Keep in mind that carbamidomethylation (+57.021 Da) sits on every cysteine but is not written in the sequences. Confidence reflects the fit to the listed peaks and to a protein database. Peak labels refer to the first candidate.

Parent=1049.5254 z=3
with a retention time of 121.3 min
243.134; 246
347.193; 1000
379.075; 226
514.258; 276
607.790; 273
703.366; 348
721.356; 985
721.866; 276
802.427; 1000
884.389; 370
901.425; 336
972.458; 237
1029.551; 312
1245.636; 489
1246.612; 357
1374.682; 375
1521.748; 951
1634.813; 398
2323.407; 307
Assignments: y3 = 347.193; y7 = 802.427; y13 = 1521.748; y11 = 1245.636; y14 = 1634.813; y12 = 1374.682; b9-NH3 = 884.389; y6 = 703.366; b9 = 901.425; y9 = 1029.551; b5 = 514.258; int. LE = 243.134; b10 = 972.458
Putative peptide: TGNQLGCAVALENLALFESENIVEQVAEK, fairly high
Chemical formula: C135H220N36O48S
Monoisotopic mass: 3145.5601 Da
Intensity explained: 72%
Bonds covered: 11 of 28
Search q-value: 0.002
Protein: L-Lysine--8-amino-7-oxononanoate transaminase (bioK, P53555)
Residues: 319-347
Measured neutral mass: 3145.554 Da

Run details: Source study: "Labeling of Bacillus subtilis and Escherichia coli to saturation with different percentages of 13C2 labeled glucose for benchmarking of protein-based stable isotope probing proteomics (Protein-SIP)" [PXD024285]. The study covers Escherichia coli and Bacillus subtilis subsp. subtilis 6051-HGW. Sample details: strain: ATCC 6051; material: cells; medium: Bacillus minimal medium with glucose; treatment: glucose-2-13C labeling; dose: 0% 13C2 glucose (natural abundance). The digest was prepared with trypsin. Recorded with HCD fragmentation (instrument: Q Exactive Plus).